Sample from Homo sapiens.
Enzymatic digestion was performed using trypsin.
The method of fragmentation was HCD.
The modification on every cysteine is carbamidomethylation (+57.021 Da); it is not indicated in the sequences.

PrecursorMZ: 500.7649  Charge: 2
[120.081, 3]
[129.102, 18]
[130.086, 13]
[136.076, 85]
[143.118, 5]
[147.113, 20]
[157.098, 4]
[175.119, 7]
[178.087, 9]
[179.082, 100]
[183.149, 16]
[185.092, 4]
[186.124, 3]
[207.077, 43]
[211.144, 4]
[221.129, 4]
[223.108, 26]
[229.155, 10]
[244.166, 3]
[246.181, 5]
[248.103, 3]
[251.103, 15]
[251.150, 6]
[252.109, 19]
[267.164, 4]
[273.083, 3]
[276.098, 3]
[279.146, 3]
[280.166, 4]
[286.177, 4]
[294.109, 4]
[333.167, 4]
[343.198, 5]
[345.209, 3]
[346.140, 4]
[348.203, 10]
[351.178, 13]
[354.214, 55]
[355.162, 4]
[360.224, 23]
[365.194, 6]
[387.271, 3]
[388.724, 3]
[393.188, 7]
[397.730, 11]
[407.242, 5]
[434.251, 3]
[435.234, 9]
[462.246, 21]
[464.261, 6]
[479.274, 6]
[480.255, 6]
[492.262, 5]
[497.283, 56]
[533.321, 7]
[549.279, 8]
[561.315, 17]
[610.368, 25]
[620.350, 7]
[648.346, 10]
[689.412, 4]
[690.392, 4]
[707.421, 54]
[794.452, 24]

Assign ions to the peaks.
147.113 -> y1 +K | 246.181 -> y2 +V | 360.224 -> y3 +N | 497.283 -> y4 +H | 610.368 -> y5 +L | 707.421 -> y6 +P | 354.214 -> y6²⁺ | 794.452 -> y7 +S | 397.730 -> y7²⁺ | 207.077 -> b1 +[+43.0058]-Y | 294.109 -> b2 +S | 129.102 -> y1-H2O | 130.086 -> y1-NH3 | 229.155 -> y2-NH3 | 343.198 -> y3-NH3 | 479.274 -> y4-H2O | 480.255 -> y4-NH3 | 690.392 -> y6-NH3 | 388.724 -> y7-H2O²⁺ | 276.098 -> b2-H2O | 179.082 -> a1 | 157.098 -> int. SP-CO | 183.149 -> int. PL-CO | 185.092 -> int. SP | 211.144 -> int. PL | 251.150 -> int. LH | 252.109 -> int. HN | 348.203 -> int. PLH | 351.178 -> int. HNV | 365.194 -> int. LHN | 435.234 -> int. SPLH | 462.246 -> int. PLHN | 464.261 -> int. LHNV | 561.315 -> int. PLHNV | 136.076 -> imm. Y

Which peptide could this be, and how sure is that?
[+43.0058]-YSPLHNVK
Posterior probability: 99%

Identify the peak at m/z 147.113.
m/z 147.113 is labelled y1, which refers to the last residue (K), charge 1+.

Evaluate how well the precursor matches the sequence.
A theoretical m/z of 500.7642 puts the error at +1.5 ppm.